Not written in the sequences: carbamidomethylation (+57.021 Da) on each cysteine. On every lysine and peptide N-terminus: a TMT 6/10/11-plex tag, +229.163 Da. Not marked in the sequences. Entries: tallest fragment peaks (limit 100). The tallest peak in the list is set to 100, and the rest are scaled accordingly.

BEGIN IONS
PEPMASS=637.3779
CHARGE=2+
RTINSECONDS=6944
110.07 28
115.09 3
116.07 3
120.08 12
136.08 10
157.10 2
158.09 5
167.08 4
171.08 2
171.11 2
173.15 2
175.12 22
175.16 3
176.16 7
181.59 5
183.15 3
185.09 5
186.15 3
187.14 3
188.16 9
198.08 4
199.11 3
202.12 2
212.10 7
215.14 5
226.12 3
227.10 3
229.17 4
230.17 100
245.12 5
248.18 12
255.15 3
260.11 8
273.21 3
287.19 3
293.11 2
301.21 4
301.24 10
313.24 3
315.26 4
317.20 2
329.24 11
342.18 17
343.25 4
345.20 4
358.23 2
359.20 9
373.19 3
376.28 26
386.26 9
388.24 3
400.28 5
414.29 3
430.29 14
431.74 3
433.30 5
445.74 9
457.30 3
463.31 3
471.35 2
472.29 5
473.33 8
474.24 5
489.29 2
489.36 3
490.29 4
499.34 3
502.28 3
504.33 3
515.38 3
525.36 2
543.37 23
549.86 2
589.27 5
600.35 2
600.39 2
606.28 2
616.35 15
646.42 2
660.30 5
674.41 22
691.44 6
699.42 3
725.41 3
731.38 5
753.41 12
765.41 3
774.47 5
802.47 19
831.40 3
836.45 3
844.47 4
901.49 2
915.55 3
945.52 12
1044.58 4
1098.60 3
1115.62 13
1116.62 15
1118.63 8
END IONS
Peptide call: VTLMQLPSR (0.99)
PTMs: only the fixed ones
Molecular formula: C53[13C]4H101N14[15N]O15S
Theoretical neutral mass: 1272.7427 Da
Precursor error: -1.1 ppm
Precursor neutral mass: 1272.741 Da
What each peak is: 158.09 -> y1-NH3 | 175.12 -> y1 | 230.17 -> tag ion | 245.12 -> y2-NH3 | 301.24 -> a1 | 329.24 -> b1 | 342.18 -> y3-NH3 | 359.20 -> y3 | 373.19 -> LMQ internal | 430.29 -> b2 | 472.29 -> y4 | 474.24 -> TLMQ internal | 515.38 -> a3 | 525.36 -> b3-H2O | 543.37 -> b3 | 600.35 -> y5 | 646.42 -> a4 | 674.41 -> b4 | 731.38 -> y6 | 774.47 -> a5 | 802.47 -> b5 | 844.47 -> y7 | 915.55 -> b6 | 945.52 -> y8

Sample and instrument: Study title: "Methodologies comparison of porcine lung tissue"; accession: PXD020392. The sample was prepared from Sus scrofa domesticus. Recorded for this sample: material: lung tissue; tmt mix: control and hydrogen sulfide inhalation lung samples; fraction: fraction 4. The digestion used trypsin. Fragmentation was carried out by HCD, with Orbitrap Fusion Lumos as the instrument.